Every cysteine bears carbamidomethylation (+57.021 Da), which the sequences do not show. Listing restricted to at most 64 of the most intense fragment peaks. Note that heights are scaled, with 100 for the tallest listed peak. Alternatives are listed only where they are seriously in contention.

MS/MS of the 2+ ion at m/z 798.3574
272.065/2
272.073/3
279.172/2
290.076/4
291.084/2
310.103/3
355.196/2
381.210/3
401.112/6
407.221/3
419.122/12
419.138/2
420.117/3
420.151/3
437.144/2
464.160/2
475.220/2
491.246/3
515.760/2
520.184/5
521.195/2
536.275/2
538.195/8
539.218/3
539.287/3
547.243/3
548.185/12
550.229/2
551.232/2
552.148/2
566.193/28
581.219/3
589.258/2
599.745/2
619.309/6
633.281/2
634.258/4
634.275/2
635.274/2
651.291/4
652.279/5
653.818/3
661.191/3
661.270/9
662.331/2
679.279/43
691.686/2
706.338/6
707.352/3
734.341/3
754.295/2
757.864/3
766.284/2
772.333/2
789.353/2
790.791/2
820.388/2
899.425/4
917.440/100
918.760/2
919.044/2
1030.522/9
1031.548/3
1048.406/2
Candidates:
  ECEFIPNSQQSEK (very high, 99%)
PTMs: only the fixed ones
Theoretical neutral mass: 1594.6933 Da
Share of listed intensity explained: 70%
Backbone bonds with an ion: 8 of 12
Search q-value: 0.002
Measured neutral mass: 1594.700 Da
Order not shown by the fragments: E1-C2, Q10-K13
What each peak is:
272.065/2 unknown
272.073/3 b2-H2O
279.172/2 unknown
290.076/4 b2
291.084/2 unknown
310.103/3 unknown
355.196/2 unknown
381.210/3 unknown
401.112/6 b3-H2O
407.221/3 unknown
419.122/12 b3
419.138/2 unknown
420.117/3 unknown
420.151/3 unknown
437.144/2 unknown
464.160/2 unknown
475.220/2 unknown
491.246/3 y4
515.760/2 y9 2+
520.184/5 unknown
521.195/2 unknown
536.275/2 unknown
538.195/8 a4
539.218/3 unknown
539.287/3 unknown
547.243/3 unknown
548.185/12 b4-H2O
550.229/2 unknown
551.232/2 unknown
552.148/2 unknown
566.193/28 b4
581.219/3 unknown
589.258/2 unknown
599.745/2 unknown
619.309/6 y5
633.281/2 unknown
634.258/4 unknown
634.275/2 unknown
635.274/2 unknown
651.291/4 unknown
652.279/5 unknown
653.818/3 y11 2+
661.191/3 unknown
661.270/9 b5-H2O
662.331/2 unknown
679.279/43 b5
691.686/2 unknown
706.338/6 y6
707.352/3 unknown
734.341/3 unknown
754.295/2 unknown
757.864/3 unknown
766.284/2 unknown
772.333/2 unknown
789.353/2 precursor-H2O 2+
790.791/2 unknown
820.388/2 y7
899.425/4 y8-H2O
917.440/100 y8
918.760/2 unknown
919.044/2 unknown
1030.522/9 y9
1031.548/3 unknown
1048.406/2 unknown

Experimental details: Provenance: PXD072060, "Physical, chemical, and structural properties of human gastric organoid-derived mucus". Species in the dataset: Homo sapiens and Sus scrofa domesticus. Peptides were generated by digestion with trypsin. Spectra from Bruker Daltonics timsTOF series.